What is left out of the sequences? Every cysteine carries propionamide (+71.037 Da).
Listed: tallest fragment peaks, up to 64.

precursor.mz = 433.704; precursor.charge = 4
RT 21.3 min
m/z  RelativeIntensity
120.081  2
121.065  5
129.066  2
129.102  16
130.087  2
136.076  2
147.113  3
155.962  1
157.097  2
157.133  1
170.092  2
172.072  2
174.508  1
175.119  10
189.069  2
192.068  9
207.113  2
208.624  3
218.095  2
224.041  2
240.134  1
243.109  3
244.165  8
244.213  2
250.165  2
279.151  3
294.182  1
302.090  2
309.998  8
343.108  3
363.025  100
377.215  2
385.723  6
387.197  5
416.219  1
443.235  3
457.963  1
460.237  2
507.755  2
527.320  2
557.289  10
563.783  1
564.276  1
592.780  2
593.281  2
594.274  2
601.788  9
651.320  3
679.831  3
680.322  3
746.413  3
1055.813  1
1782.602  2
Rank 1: AGNMGVGMEDGERPRR
Chance of being right: 0.99
Elemental formula: C67H114N26O24S2
Theoretical neutral mass: 1730.7941 Da
Backbone bonds with an ion: 9 of 15
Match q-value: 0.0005
Protein match: Protein PRRC2A (Prrc2a, Q7TSC1)
Organism: Mus musculus
Observed mass: 1730.787 Da
Order not shown by the fragments: A1-G2, G7-M8, G11-R15
Identified fragments: 129.07 = b2, 175.12 = y1, 243.11 = b3, 377.22 = y6-17^2+, 385.72 = y6^2+, 443.24 = y7^2+, 507.76 = y8^2+, 564.28 = y9-18^2+, 592.78 = y10-18^2+, 593.28 = y10-17^2+, 601.79 = y10^2+, 651.32 = y11^2+, 679.83 = y12^2+

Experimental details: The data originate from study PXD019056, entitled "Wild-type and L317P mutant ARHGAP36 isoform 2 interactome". The sample comes from Mus musculus. Conditions of this sample: strain: NIH-3T3; material: fibroblast cells; treatment: retroviral transduction of ARHGAP36-LAP; time: 24 hours after transduction; medium: DMEM with 10% calf serum; extract: LAP tandem affinity purification (anti-GFP and S-protein beads), on-bead digest. Protein digestion was performed with trypsin.